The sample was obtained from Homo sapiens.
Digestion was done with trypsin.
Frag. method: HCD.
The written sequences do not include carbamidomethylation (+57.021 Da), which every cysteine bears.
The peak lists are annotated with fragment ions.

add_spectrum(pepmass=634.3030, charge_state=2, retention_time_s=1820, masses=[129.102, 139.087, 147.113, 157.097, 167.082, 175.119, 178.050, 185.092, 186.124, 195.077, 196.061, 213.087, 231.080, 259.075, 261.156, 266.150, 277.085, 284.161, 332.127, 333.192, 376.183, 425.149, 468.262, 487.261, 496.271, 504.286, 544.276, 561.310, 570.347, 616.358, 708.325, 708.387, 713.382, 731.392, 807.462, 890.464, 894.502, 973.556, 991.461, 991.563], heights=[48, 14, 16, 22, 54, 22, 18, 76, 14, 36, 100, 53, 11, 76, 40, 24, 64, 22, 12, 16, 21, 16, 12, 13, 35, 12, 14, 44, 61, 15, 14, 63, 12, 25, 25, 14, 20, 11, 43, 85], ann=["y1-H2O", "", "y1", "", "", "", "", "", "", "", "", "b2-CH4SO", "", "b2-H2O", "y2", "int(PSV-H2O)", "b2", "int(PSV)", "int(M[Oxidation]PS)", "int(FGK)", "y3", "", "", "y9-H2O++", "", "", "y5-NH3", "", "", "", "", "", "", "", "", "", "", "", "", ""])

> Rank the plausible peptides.
EM[Oxidation]PSVFGKDNK
Estimated confidence: 0.99

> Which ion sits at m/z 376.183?
Peak at m/z 376.183, assigned y3: the last 3 residues (DNK), charge 1+.

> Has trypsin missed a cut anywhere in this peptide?
1, namely after K8.

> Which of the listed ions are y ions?
y1, y2 and y3.

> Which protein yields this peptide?
EH domain-containing protein 3 (EHD3, Q9NZN3), residues 317 to 327.